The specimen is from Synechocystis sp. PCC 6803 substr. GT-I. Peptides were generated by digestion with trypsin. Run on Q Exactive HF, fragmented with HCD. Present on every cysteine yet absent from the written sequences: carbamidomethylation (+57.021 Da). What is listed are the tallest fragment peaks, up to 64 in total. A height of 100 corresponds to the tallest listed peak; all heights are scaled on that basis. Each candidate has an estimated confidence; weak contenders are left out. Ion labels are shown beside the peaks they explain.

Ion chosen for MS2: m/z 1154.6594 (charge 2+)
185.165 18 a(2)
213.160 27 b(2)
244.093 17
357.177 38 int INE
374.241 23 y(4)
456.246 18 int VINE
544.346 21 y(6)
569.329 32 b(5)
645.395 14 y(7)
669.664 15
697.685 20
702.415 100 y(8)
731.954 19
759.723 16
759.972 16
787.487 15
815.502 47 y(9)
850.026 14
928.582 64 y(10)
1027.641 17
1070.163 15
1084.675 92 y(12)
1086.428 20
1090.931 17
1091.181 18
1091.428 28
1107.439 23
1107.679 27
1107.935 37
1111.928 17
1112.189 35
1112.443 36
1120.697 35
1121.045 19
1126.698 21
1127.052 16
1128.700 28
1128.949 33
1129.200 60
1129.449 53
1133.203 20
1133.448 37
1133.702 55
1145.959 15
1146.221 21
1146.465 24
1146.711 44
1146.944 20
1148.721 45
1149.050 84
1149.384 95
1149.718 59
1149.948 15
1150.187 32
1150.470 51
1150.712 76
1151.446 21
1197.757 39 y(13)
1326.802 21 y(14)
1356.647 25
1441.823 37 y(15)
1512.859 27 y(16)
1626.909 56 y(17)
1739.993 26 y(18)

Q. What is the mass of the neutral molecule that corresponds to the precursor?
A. 2307.304 Da, the result of (m/z minus 1.00728) times 2.

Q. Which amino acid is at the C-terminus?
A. Lysine (K)

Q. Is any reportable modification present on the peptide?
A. The answer is no.

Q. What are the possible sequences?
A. LVINELNADEIGVLIGTGIGGLK (0.99)